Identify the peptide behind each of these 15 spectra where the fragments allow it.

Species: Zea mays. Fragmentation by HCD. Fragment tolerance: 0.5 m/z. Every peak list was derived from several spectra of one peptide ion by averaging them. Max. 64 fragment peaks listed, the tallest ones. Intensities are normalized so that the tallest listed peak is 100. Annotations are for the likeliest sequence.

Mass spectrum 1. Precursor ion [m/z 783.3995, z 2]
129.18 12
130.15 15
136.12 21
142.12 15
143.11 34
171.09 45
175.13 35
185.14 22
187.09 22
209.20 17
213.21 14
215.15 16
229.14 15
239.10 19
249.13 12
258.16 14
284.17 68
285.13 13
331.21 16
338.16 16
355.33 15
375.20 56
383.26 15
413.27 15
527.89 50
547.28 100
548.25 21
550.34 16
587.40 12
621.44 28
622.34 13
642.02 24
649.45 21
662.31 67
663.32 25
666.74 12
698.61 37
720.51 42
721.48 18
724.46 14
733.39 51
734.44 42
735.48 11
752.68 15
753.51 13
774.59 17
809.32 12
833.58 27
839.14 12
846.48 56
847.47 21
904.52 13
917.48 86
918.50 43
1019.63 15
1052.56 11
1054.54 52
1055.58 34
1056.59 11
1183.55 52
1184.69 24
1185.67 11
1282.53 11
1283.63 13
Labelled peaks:
  175.13 y1
  375.20 y3
  547.28 y5
  662.31 y6
  733.39 y7
  846.48 y8
  917.48 y9
  1054.54 y10
  527.89 y10^2
  1183.55 y11
  1282.53 y12
  642.02 y12^2
  698.61 y13^2
  171.09 b2
  284.17 b3
  383.26 b4
  649.45 b6
  720.51 b7
  833.58 b8
  904.52 b9
  1019.63 b10
  143.11 a2
  355.33 a4
  621.44 a6
  774.59 precursor-18^2
  548.25 y5 M+1
  663.32 y6 M+1
  721.48 b7 M+1
  847.47 y8 M+1
  918.50 y9 M+1
  1055.58 y10 M+1
  1184.69 y11 M+1
Hits:
- AVLVEHALAN[Deamidated]GDAER (confidence 99%)

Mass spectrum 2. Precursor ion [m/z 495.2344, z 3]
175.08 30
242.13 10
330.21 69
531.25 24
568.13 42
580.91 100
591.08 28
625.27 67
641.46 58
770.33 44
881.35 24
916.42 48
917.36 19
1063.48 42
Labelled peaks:
  330.21 y6^2
  916.42 y8
  1063.48 y9
  580.91 y10^2
  568.13 b4
  917.36 y8 M+1
Hits:
- C[Carbamidomethyl]YPFEQPEGTKK (confidence 90%)

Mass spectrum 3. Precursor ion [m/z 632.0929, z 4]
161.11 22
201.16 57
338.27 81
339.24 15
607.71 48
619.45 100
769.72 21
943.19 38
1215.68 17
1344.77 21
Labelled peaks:
  619.45 y5
  607.71 y10^2
  769.72 y13-18^2
  338.27 b3-18
Hits:
- EILVSTVIDLVEDHQSKPEVFK (confidence 60%)

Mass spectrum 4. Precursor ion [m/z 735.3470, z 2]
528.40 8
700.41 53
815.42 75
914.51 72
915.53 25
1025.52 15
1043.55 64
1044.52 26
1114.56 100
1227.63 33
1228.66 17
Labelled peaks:
  700.41 y6
  815.42 y7
  914.51 y8
  1043.55 y9
  1114.56 y10
  1227.63 y11
  1025.52 y9-18
  528.40 a5
  915.53 y8 M+1
  1044.52 y9 M+1
  1228.66 y11 M+1
Hits:
- EIIAEVDTDHDGR (confidence 99%)

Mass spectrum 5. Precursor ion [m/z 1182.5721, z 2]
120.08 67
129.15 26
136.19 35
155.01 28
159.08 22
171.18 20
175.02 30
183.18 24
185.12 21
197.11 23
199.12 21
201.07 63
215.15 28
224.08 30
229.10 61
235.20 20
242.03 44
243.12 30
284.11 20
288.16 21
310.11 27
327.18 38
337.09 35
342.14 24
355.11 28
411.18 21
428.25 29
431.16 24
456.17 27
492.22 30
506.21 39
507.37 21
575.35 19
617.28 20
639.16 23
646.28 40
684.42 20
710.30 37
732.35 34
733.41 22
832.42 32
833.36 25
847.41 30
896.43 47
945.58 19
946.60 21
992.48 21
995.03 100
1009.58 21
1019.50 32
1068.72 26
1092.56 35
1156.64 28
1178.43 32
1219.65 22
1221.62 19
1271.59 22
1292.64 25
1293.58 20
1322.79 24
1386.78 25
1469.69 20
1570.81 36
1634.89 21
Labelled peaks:
  175.02 y1
  288.16 y2
  492.22 y4
  639.16 y5
  710.30 y6
  896.43 y7
  1009.58 y8
  1156.64 y9
  1271.59 y10
  1386.78 y11
  1634.89 y13
  946.60 y16^2
  995.03 y17^2
  1068.72 y18^2
  229.10 b2
  617.28 b6
  992.48 y8-17
  456.17 b4-17
  201.07 a2
  120.08 F immonium
  159.08 W immonium
Hits:
- DLFPGSITFDDFLWAFGM[Oxidation]LR (confidence 99%)

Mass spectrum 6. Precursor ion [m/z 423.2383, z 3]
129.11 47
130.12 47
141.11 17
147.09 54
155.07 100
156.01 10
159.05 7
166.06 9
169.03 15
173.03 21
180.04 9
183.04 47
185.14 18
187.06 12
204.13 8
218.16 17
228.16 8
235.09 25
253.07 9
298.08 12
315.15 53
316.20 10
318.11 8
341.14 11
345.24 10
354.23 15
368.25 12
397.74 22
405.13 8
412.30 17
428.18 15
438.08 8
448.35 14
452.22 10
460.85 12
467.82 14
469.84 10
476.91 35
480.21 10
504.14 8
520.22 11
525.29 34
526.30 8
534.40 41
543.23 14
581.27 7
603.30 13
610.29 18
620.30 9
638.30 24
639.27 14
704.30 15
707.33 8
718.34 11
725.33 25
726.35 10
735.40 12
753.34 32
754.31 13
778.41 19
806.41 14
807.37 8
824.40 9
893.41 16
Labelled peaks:
  147.09 y1
  218.16 y2
  315.15 y3
  428.18 y4
  525.29 y5
  341.14 y6^2
  228.16 y6^3
  397.74 y7^2
  448.35 y8^2
  476.91 y9^2
  534.40 y10^2
  159.05 b3^2
  129.11 y1-18
  183.04 b2-18
  725.33 b7-18
  173.03 a2
  298.08 b3-18 or y3-17
  526.30 y5 M+1
  726.35 b7-18 M+1
Hits:
- EADGTLRPLPAK (confidence 99%)

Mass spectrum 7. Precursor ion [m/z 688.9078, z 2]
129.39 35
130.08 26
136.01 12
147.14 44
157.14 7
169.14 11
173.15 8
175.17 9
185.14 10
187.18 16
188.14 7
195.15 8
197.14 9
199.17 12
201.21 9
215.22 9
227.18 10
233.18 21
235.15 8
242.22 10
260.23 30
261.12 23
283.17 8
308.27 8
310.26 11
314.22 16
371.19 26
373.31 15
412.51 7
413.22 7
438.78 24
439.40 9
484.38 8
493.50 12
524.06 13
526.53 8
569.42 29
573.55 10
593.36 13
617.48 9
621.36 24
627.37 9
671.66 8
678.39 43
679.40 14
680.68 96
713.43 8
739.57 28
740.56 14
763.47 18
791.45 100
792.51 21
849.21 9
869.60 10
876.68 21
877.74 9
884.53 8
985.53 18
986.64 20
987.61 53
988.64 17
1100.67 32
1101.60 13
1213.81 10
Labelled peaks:
  147.14 y1
  260.23 y2
  373.31 y3
  569.42 y5
  739.57 y7
  876.68 y8
  438.78 y8^2
  524.06 y10^2
  573.55 y11^2
  130.08 y1-17
  242.22 y2-18
  986.64 b10-18
  740.56 y7 M+1
  877.74 y8 M+1
Hits:
- C[Carbamidomethyl]AVGLHGIPVLLK (confidence 99%)

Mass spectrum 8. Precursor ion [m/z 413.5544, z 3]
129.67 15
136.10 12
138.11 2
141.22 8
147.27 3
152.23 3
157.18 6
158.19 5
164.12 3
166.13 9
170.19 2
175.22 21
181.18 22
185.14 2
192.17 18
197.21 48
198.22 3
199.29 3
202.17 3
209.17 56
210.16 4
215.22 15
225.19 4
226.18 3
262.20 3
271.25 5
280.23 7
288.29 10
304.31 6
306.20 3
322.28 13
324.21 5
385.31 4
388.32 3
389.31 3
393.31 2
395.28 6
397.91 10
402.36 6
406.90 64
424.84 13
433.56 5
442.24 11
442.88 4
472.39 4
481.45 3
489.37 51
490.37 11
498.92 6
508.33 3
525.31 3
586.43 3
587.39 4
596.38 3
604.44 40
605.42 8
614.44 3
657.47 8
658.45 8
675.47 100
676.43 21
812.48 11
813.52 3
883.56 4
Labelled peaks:
  175.22 y1
  288.29 y2
  402.36 y3
  489.37 y4
  604.44 y5
  675.47 y6
  812.48 y7
  406.90 y7^2
  883.56 y8
  442.24 y8^2
  498.92 y9^2
  157.18 y1-18
  271.25 y2-17
  385.31 y3-17
  587.39 y5-17
  397.91 y7-18^2
  225.19 b2-18
  215.22 a2
  490.37 y4 M+1
  605.42 y5 M+1
  676.43 y6 M+1
  813.52 y7 M+1
Hits:
- ELLAHADSNIR (confidence 99%)

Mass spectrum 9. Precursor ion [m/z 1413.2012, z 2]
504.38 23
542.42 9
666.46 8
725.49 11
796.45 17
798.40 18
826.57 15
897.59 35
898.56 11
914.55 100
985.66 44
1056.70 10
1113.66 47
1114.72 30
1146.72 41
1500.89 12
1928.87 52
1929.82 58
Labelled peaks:
  914.55 y8
  985.66 y9
  1056.70 y10
  1113.66 y11
  1928.87 y20
  826.57 b8
  897.59 b9
  666.46 b6-18
  798.40 a8
  898.56 b9 M+1
  1114.72 y11 M+1
  1929.82 y20 M+1
Hits:
- AWEVTPAAAPSSGTSVAEGAAPTEDIAIR (confidence 60%)

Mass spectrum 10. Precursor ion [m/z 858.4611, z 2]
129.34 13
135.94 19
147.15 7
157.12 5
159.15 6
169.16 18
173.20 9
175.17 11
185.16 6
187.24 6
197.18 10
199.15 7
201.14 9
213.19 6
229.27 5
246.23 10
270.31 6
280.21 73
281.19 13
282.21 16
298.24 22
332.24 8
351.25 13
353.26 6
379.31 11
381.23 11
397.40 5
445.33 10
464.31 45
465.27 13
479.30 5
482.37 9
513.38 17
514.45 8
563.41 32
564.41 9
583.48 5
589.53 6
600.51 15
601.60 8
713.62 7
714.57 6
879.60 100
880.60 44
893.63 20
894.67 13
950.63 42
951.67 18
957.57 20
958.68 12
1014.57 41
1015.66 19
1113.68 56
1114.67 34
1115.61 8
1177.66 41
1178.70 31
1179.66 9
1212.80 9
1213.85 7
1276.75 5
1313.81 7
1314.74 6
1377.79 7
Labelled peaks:
  175.17 y1
  246.23 y2
  513.38 y5
  600.51 y6
  713.62 y7
  957.57 y9
  479.30 y9^2
  1014.57 y10
  1177.66 y11
  589.53 y11^2
  1276.75 y12
  1377.79 y13
  157.12 y1-18
  229.27 y2-17
  583.48 y6-17
  958.68 y9 M+1
  1015.66 y10 M+1
  1178.70 y11 M+1
Hits:
- AAPVTVYGPM[Oxidation]LSPAVAR (confidence 90%)

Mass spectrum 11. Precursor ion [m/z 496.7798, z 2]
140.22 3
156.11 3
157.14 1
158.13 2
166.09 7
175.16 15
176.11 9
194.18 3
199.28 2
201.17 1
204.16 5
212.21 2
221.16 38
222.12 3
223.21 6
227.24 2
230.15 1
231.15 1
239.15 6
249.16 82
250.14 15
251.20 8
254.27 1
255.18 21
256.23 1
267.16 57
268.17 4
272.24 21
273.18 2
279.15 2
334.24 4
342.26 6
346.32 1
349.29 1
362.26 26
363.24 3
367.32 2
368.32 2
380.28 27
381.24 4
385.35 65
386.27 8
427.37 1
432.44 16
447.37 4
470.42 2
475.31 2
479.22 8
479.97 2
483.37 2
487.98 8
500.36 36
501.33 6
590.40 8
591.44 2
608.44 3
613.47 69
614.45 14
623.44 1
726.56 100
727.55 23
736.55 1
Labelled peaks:
  175.16 y1
  272.24 y2
  385.35 y3
  500.36 y4
  613.47 y5
  726.56 y6
  432.44 y7^2
  267.16 b2
  380.28 b3
  608.44 b5
  158.13 y1-17
  255.18 y2-17
  368.32 y3-17
  249.16 b2-18
  362.26 b3-18
  475.31 b4-18
  590.40 b5-18
  239.15 a2
  487.98 precursor-18^2
  381.24 b3 M+1
  386.27 y3 M+1
  501.33 y4 M+1
  591.44 b5-18 M+1
  614.45 y5 M+1
  727.55 y6 M+1
Hits:
- EHLIDIPR (confidence 99%)

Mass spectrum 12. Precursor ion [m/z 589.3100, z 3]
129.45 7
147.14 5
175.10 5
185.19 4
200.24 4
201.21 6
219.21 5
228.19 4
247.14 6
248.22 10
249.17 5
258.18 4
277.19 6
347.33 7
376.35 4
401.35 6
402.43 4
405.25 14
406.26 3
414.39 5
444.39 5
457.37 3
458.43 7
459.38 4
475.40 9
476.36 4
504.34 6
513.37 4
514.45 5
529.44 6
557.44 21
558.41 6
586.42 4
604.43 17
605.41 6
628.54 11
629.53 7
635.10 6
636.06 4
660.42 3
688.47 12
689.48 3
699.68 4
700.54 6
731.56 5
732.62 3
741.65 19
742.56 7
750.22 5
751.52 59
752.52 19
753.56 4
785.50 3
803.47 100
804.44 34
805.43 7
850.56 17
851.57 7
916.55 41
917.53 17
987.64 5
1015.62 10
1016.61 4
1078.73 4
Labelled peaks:
  147.14 y1
  248.22 y2
  347.33 y3
  475.40 y4
  604.43 y5
  751.52 y6
  850.56 y7
  1078.73 y9
  444.39 b4
  557.44 b5
  688.47 b6
  803.47 b7
  916.55 b8
  1015.62 b9
  457.37 y4-18
  586.42 y5-18
  529.44 a5
  558.41 b5 M+1
  689.48 b6 M+1
  752.52 y6 M+1
  804.44 b7 M+1
  851.57 y7 M+1
  917.53 b8 M+1
  1016.61 b9 M+1
Hits:
- DRATLMDLVFEQVTK (confidence 99%)

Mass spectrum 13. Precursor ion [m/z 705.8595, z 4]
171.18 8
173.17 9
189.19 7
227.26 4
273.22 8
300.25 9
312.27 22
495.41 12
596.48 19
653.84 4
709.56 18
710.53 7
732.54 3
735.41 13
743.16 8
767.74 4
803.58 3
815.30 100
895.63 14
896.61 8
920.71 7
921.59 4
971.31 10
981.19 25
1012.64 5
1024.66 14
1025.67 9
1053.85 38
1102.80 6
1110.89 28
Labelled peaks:
  495.41 y4
  596.48 y5
  709.56 y6
  895.63 y8
  1024.66 y9
  815.30 y14^2
  653.84 y17^3
  1053.85 y18^2
  1110.89 y19^2
  920.71 y16-18^2
  971.31 y17-18^2
  312.27 b3-18
  189.19 a2
  710.53 y6 M+1
  896.61 y8 M+1
  1025.67 y9 M+1
Hits:
- ESLLSANFTNDPHRDVESVLTGYKK (confidence 90%)

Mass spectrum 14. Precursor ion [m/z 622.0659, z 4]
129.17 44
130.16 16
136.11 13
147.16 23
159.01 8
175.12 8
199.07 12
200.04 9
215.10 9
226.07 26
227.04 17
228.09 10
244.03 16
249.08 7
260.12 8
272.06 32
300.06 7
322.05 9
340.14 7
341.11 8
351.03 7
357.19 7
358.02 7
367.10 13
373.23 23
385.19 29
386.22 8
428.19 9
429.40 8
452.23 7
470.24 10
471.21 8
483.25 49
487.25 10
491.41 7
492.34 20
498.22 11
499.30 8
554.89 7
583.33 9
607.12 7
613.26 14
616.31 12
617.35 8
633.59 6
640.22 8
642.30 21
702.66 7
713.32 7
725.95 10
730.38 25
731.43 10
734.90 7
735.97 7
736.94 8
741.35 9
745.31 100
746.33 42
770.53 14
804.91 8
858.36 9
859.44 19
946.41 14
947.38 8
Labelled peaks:
  147.16 y1
  260.12 y2
  373.23 y3
  487.25 y4
  616.31 y5
  730.38 y6
  859.44 y7
  946.41 y8
  858.36 y16^2
  244.03 b2
  341.11 b3
  428.19 b4
  272.06 b5^2
  642.30 b6
  554.89 b10^2
  583.33 b11^2
  734.90 b14^2
  770.53 b15^2
  129.17 y1-18
  470.24 y4-17
  713.32 y6-17
  226.07 b2-18
  725.95 b14-18^2
  804.91 b16-18^2
  731.43 y6 M+1
  947.38 y8 M+1
Hits:
- DKPSDVKLPQGESSASENENLLK (confidence 99%)

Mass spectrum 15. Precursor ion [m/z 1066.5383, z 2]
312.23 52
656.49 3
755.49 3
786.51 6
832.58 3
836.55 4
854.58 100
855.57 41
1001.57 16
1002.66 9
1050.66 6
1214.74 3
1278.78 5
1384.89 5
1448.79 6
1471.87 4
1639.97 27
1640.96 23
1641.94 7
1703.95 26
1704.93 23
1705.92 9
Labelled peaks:
  854.58 y8
  1001.57 y9
  1448.79 y13
  1703.95 y16
  1278.78 b12
  836.55 y8-18
  312.23 b3-18
  656.49 a7
  1002.66 y9 M+1
  1704.93 y16 M+1
Hits:
- DTIVPASGNYLM[Oxidation]PPSDLVAR (confidence 90%)